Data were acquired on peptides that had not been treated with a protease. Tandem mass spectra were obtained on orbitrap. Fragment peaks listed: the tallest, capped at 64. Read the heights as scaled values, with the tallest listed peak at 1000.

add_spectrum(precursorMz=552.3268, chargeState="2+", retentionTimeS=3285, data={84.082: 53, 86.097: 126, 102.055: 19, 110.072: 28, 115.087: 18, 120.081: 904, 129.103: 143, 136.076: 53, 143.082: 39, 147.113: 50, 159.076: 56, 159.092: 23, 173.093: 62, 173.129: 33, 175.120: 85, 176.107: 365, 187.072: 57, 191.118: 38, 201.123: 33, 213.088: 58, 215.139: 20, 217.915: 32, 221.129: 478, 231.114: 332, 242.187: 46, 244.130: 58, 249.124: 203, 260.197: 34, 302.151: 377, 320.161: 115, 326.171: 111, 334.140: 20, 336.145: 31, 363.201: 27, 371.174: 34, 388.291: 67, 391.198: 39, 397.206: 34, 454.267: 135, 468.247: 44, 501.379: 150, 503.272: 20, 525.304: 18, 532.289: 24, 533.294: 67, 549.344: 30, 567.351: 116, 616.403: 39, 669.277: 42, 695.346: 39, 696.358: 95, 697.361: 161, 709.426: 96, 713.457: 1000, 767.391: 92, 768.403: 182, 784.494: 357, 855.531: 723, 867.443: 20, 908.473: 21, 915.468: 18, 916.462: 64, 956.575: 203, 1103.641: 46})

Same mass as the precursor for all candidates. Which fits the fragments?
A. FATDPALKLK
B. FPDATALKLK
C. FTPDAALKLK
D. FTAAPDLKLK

D, sequence FTAAPDLKLK.

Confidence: 0.99
Ions assigned:
- immonium K-NH3, 84.082
- immonium L/I, 86.097
- int. AA-CO, 115.087
- immonium F, 120.081
- y(1)-H2O+, 129.103
- int. AA, 143.082
- y(1)+, 147.113
- int. TA, 173.093
- int. PD, 213.088
- a(2)+, 221.129
- b(2)-H2O+, 231.114
- y(2)-H2O+, 242.187
- int. TAA, 244.130
- b(2)+, 249.124
- y(2)+, 260.197
- b(3)-H2O+, 302.151
- b(3)+, 320.161
- int. PDL, 326.171
- a(4)+, 363.201
- y(3)+, 388.291
- b(4)+, 391.198
- int. APDL, 397.206
- int. PDLK, 454.267
- y(4)+, 501.379
- int. PDLKL, 567.351
- y(5)+, 616.403
- y(6)+, 713.457
- y(7)+, 784.494
- y(8)+, 855.531
- y(9)+, 956.575
- parent+, 1103.641